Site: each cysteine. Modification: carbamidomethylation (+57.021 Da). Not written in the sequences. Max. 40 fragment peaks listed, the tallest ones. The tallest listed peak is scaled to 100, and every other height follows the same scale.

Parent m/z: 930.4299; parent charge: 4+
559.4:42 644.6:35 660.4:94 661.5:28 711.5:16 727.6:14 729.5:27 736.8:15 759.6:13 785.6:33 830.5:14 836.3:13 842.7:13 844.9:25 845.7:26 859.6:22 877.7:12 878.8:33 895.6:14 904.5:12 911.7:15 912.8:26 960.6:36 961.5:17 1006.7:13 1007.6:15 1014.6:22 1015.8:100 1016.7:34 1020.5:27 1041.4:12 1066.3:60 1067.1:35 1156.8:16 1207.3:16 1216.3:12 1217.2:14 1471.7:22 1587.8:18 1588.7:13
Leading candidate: no peptide assigned
Measured neutral mass: 3717.690 Da

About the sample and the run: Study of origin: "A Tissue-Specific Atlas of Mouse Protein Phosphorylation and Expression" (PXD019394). Species sampled: Mus musculus. Sample conditions: run type: fraction series; material: brain; extract: whole proteome, in-gel tryptic digest; fraction: 7. The proteins were cleaved with trypsin. Instrument: LTQ Orbitrap (fragmentation by CID). Fragment tolerance: 0.5 m/z.